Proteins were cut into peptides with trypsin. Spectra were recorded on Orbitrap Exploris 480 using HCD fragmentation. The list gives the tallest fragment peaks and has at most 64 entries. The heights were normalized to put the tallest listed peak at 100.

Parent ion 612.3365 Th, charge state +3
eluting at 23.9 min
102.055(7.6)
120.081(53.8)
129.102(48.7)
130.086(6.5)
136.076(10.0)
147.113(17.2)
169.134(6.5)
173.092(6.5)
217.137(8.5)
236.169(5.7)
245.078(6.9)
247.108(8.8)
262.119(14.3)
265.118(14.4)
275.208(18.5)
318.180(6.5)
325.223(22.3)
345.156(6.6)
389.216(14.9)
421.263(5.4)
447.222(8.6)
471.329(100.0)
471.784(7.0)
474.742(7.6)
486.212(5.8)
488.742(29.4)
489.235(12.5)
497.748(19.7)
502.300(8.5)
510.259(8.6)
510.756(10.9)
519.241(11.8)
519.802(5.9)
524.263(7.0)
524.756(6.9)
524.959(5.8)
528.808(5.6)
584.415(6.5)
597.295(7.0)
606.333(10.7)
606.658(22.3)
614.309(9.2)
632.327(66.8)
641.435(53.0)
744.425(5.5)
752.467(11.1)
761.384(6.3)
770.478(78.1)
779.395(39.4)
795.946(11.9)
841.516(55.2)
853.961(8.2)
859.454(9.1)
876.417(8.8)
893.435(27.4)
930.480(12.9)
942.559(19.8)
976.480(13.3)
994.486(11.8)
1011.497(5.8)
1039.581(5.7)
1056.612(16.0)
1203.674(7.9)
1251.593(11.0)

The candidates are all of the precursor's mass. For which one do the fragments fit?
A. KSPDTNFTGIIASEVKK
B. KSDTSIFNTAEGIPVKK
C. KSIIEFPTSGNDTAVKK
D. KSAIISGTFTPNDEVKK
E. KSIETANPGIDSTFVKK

B. Looking at matched b and y ions, we get 3 for A, 23 for B, 3 for C, 4 for D and 3 for E.

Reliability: 0.99
Ion assignments:
102.06 imm(E)
120.08 imm(F)
129.10 y1-H2O
130.09 y1-NH3
147.11 y1
173.09 internal-TA
236.17 y4++
262.12 internal-FN
275.21 y2
325.22 internal-PVK
421.26 y8++
447.22 b8++
471.33 y4
471.78 y9++
488.74 b9-H2O++
489.24 b9-NH3++
497.75 b9++
519.24 b5
519.80 y10-H2O++
524.26 b10-H2O++
524.76 b10-NH3++
528.81 y10++
584.42 y5
606.33 parent-H2O+++
606.66 parent-NH3+++
614.31 b6-H2O
632.33 b6
641.44 y6
752.47 y7-H2O
761.38 b7-H2O
770.48 y7
779.40 b7
841.52 y8
853.96 y16++
876.42 b8-NH3
893.44 b8
942.56 y9
976.48 b9-H2O
994.49 b9
1039.58 y10-NH3
1056.61 y10
1203.67 y11
1251.59 b12